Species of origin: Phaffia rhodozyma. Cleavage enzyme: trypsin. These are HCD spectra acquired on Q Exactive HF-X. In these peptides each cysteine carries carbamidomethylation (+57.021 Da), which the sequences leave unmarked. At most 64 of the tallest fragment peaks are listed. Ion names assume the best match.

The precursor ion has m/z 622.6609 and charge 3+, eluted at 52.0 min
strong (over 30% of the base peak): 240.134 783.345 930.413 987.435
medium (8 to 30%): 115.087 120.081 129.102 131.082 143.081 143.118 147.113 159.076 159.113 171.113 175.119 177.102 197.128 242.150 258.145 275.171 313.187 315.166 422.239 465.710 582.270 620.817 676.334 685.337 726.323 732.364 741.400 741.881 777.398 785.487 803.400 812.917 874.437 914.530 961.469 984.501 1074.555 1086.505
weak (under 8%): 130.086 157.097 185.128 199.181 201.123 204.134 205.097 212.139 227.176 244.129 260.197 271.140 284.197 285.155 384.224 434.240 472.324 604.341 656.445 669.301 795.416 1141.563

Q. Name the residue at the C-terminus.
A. Lysine, K.

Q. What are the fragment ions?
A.
* 147.113 = y1 +K
* 204.134 = y2 +G
* 275.171 = y3 +A
* 604.341 = y5 +SK(+114.04)
* 741.400 = y6 +H
* 1141.563 = y10
* 620.817 = y11++ +V
* 685.337 = y12++ +E
* 741.881 = y13++ +L
* 777.398 = y14++ +A
* 812.917 = y15++ +A
* 143.081 = b2 +AA
* 242.150 = b3 +V
* 313.187 = b4 +A
* 384.224 = b5 +A
* 129.102 = y1-H2O
* 130.086 = y1-NH3
* 258.145 = y3-NH3
* 676.334 = y12-H2O++
* 115.087 = a2

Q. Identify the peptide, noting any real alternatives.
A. AAVAALEVDDAVHSK(+114.04)AGK (99%)
Probable second peptide in the scan: ASVGFGGSCFQK/2 at m/z 622.79, with b2 159.076, b4 315.166, y3 422.239, y4 582.270, y5 669.301, y6 726.323, y7 783.345, y8 930.413, y9 987.435, y10 1086.505